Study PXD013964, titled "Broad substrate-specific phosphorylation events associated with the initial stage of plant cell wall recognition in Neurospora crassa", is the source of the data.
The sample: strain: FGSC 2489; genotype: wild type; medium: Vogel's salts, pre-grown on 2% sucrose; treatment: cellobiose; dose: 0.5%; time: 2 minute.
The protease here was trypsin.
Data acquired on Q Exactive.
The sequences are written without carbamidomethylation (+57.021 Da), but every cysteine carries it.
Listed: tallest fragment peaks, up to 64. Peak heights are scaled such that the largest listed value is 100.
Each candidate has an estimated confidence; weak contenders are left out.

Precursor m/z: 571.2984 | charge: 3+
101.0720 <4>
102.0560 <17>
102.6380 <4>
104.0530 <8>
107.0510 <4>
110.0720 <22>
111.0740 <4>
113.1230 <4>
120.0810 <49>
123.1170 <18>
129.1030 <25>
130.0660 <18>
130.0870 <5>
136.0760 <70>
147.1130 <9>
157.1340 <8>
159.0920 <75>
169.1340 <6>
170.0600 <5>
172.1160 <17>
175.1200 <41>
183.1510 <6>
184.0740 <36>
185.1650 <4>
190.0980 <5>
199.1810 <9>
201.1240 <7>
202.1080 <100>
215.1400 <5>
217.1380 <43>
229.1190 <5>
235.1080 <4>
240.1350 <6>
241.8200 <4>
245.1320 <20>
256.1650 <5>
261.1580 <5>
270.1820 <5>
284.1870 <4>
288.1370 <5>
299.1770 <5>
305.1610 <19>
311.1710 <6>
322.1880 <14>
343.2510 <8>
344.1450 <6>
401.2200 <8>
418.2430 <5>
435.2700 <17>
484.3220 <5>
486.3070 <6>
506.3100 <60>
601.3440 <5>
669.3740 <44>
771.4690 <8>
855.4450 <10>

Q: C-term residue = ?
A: R, arginine.

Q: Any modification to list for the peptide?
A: Modifications to report: none.

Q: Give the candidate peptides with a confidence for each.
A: MLIGVVEDWYALFR, 99%

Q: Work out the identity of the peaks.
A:
102.0560: immonium E
104.0530: immonium M
120.0810: immonium F
136.0760: immonium Y
159.0920: immonium W
175.1200: y1
201.1240: int. VE-28
217.1380: a2
229.1190: int. VE
235.1080: int. YA
245.1320: b2
256.1650: int. GVV
261.1580: int. LF
270.1820: int. IGV
305.1610: y2-17
322.1880: y2
344.1450: int. VED
418.2430: y3-17
435.2700: y3
506.3100: y4
669.3740: y5
855.4450: y6

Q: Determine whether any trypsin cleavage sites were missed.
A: The peptide contains none.